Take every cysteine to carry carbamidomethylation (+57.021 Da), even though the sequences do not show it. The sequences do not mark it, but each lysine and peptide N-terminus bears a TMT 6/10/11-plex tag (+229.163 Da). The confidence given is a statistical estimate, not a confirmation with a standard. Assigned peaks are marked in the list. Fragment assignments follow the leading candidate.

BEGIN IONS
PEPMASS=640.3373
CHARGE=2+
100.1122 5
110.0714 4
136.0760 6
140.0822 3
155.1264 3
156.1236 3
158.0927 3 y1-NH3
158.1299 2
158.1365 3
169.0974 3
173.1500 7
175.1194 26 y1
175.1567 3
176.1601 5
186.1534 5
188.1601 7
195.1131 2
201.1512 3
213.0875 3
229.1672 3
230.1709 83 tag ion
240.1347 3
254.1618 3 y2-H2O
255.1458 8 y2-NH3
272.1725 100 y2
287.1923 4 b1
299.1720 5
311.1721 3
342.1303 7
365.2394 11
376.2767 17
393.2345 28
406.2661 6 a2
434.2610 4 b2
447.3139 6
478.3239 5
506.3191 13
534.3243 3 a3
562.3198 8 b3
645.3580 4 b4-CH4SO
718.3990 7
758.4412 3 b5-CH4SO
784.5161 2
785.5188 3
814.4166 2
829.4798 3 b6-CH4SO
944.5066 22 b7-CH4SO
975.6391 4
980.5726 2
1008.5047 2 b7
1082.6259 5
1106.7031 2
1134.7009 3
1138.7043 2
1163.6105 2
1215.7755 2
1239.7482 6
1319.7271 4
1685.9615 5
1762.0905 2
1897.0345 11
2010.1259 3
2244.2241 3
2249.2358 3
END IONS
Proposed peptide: GFQM(+15.99)LADPR, 99%
Mods: oxidation on M4
Monoisotopic mass: 1278.6593 Da
Error: +0.5 ppm
Matched intensity: 54%
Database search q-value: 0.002
Protein match: COMM domain-containing protein 3 (COMMD3, Q9UBI1)
Protein positions: 10-18
Organism: Homo sapiens
Residues whose order the peaks leave open: M4-D7

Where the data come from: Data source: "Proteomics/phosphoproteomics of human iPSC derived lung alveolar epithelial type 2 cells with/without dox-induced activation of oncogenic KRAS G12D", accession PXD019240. The sample was obtained from Homo sapiens. Experimental condition: strain: iPSC line with NKX2-1 GFP and SFTPC tdTomato reporters; material: iPSC-derived alveolar epithelial type 2 cells; genotype: doxycycline-inducible KRAS G12D in AAVS1; extract: whole proteome; tmt mix: doxycycline vs vehicle. The protease used was trypsin. Acquisition was done on Q Exactive HF-X. Note that fragments of known charge are reported as if singly charged.